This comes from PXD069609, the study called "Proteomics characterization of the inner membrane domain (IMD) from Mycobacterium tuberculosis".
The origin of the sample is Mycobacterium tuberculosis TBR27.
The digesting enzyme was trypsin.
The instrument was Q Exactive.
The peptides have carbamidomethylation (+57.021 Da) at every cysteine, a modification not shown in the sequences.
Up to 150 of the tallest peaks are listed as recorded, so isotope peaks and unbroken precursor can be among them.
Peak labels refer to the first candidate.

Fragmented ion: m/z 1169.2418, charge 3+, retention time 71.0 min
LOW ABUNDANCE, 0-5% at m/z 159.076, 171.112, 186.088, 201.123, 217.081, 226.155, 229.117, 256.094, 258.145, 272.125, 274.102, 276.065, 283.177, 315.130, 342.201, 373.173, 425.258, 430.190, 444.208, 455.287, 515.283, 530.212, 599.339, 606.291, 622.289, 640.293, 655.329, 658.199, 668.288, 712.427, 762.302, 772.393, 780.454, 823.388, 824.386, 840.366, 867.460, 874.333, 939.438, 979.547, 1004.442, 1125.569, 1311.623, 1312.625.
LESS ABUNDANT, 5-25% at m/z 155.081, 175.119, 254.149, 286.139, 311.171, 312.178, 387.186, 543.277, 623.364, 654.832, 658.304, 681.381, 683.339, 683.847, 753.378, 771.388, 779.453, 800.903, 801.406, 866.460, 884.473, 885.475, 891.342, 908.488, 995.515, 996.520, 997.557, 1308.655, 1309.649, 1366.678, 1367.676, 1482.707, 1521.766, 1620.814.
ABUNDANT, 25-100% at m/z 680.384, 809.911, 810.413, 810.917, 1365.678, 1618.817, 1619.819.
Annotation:
175.119,y1 +R
312.178,y2 +H
425.258,y3 +L
623.364,y5 +PT
680.384,y6 +G
779.453,y7 +V
908.488,y8 +E
995.515,y9 +S
1308.655,y12 +PSE
654.832,y12++
1365.678,y13 +G
683.339,y13++
1521.766,y15 +GV
1618.817,y16 +P
809.911,y16++
866.460,y17++ +I
1311.623,y25++
171.112,b2 +LG
286.139,b3 +D
387.186,b4 +T
444.208,b5 +G
543.277,b6 +V
658.304,b7 +D
771.388,b8 +L
884.473,b9 +L
997.557,b10 +L
800.903,y16-H2O++
640.293,b7-H2O
753.378,b8-H2O
979.547,b10-H2O
258.145,a3
515.283,a6
155.081,int(PG)
159.076,int(TG)
186.088,int(NA)
201.123,int(DL-CO)
217.081,int(DT)
229.117,int(DL)
254.149,int(PGV)
256.094,int(GDT-H2O)
272.125,int(GVD)
274.102,int(GDT)
276.065,int(CD)
311.171,int(PGVG)
315.130,int(NAE)
342.201,int(DLL)
373.173,int(DTGV)
455.287,int(DLLL)
530.212,int(PSESE)
655.329,y12++ iso1
681.381,y6 iso1
683.847,y13++ iso1
772.393,b8 iso1
780.454,y7 iso1
801.406,y16-H2O++ iso1
810.413,y16++ iso1
810.917,y16++ iso2
885.475,b9 iso1
996.520,y9 iso1
1309.649,y12 iso1
1366.678,y13 iso1
1367.676,y13 iso2
1619.819,y16 iso1
1620.814,y16 iso2
What it could be:
* LGDTGVDLLLCDSTNAEIPGVGPSESEVGPTLHR: 0.99
Mods: only the fixed ones
Molecular formula: C148H241N41O55S
Monoisotopic mass: 3504.7042 Da
From protein: Ribonuclease J (rnj, P9WGZ9)
Residues: 191-224